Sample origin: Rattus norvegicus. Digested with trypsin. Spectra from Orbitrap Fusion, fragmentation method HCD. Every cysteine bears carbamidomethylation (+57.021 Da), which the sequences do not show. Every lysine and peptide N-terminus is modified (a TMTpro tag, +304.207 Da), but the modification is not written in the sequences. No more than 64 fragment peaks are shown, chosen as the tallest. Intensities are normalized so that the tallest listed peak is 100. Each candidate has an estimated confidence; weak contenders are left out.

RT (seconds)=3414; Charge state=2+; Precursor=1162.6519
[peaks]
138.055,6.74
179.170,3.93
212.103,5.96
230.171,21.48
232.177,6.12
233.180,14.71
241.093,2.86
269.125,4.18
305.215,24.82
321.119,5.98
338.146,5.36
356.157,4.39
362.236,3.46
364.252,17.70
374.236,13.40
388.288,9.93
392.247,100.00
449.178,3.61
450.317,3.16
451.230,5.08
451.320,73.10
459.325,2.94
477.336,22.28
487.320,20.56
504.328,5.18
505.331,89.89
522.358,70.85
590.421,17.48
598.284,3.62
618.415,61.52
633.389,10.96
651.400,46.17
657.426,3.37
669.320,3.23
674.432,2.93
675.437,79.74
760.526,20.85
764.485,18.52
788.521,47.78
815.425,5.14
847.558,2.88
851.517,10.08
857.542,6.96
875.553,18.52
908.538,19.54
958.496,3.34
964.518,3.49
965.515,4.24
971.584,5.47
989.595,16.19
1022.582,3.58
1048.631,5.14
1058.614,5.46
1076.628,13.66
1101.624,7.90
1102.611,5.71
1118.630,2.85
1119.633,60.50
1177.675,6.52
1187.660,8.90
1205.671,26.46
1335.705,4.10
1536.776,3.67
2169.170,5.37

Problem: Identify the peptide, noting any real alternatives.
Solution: SLLGLSNSEPNGSIEAK, probability 0.99

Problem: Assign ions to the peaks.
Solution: y1 +K (451.320) | y2 +A (522.358) | y3 +E (651.400) | y4 +I (764.485) | y5 +S (851.517) | y6 +G (908.538) | y7 +N (1022.582) | y8 +P (1119.633) | y10 +SE (1335.705) | y12 +SN (1536.776) | b1 +S (392.247) | b2 +L (505.331) | b3 +L (618.415) | b4 +G (675.437) | b5 +L (788.521) | b6 +S (875.553) | b7 +N (989.595) | b8 +S (1076.628) | b9 +E (1205.671) | y3-H2O (633.389) | y8-H2O (1101.624) | y8-NH3 (1102.611) | b2-H2O (487.320) | b4-H2O (657.426) | b6-H2O (857.542) | b7-H2O (971.584) | b8-H2O (1058.614) | b9-H2O (1187.660) | a1 (364.252) | a2 (477.336) | a3 (590.421) | a5 (760.526) | a6 (847.558) | a8 (1048.631) | a9 (1177.675) | internal PN (212.103) | internal PNG (269.125) | internal PNGS (356.157) | internal PNGSIE (598.284) | intact tag (305.215)

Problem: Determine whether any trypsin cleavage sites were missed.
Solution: No, none.

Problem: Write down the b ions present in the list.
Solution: b1, b2, b3, b4, b5, b6, b7, b8 and b9.

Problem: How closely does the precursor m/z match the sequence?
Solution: Calculated m/z: 1162.6513; error: +0.5 ppm.

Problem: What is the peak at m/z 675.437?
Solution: For m/z 675.437, the assignment is b4: the first 4 residues (SLLG), charge 1+.